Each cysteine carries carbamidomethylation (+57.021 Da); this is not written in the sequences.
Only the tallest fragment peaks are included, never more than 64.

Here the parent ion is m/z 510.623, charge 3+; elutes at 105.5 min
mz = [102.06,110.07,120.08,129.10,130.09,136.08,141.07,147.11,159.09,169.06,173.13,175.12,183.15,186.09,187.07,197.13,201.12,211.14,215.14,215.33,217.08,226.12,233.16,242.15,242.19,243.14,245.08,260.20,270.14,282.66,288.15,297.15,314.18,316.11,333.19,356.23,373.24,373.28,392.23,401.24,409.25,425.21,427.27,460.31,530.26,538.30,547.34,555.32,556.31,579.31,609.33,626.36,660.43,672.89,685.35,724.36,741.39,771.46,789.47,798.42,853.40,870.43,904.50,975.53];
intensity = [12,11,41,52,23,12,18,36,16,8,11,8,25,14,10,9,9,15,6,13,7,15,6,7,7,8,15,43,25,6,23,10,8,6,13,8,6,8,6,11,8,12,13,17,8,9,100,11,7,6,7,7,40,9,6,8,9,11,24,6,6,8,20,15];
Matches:
* ANKLQADEISSIIK	99%
Calculated monoisotopic mass: 1528.8461 Da
Bonds covered: 12 of 13
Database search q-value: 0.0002
Order taken from the database: A1-N2
Peak assignments:
m/z 102.06: immonium E
m/z 129.10: y1-H2O
m/z 130.09: y1-NH3
m/z 147.11: y1
m/z 169.06: b2-NH3
m/z 173.13: internal-IS-CO
m/z 186.09: b2
m/z 187.07: internal-AD
m/z 201.12: internal-IS
m/z 217.08: internal-DE-CO
m/z 242.15: internal-LQ
m/z 242.19: y2-H2O
m/z 243.14: internal-NK
m/z 245.08: internal-DE
m/z 260.20: y2
m/z 270.14: internal-ISS-H2O
m/z 288.15: internal-ISS
m/z 297.15: b3-NH3
m/z 314.18: b3
m/z 316.11: internal-ADE
m/z 356.23: internal-NKL
m/z 373.28: y3
m/z 401.24: internal-ISSI
m/z 409.25: b4-H2O
m/z 427.27: b4
m/z 460.31: y4
m/z 538.30: b5-NH3
m/z 547.34: y5
m/z 555.32: b5
m/z 609.33: b6-NH3
m/z 626.36: b6
m/z 660.43: y6
m/z 672.89: y12++
m/z 724.36: b7-NH3
m/z 741.39: b7
m/z 771.46: y7-H2O
m/z 789.47: y7
m/z 853.40: b8-NH3
m/z 870.43: b8
m/z 904.50: y8
m/z 975.53: y9

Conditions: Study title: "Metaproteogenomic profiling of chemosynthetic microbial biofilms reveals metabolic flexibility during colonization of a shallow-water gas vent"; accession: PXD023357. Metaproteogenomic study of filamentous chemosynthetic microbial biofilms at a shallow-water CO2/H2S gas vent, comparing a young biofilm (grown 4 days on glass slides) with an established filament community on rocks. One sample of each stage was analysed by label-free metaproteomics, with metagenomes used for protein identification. Sample conditions: organism: microbial mat metagenome (Epsilon- and Gammaproteobacteria); material: filamentous microbial biofilm; setting: shallow-water marine gas vent, about 3 m depth; extract: total protein, Laemmli buffer and urea, in-gel trypsin digest; method: label-free nanoLC-MS/MS, C18, Q Exactive HF, data-dependent acquisition. Proteins were subjected to digestion with trypsin.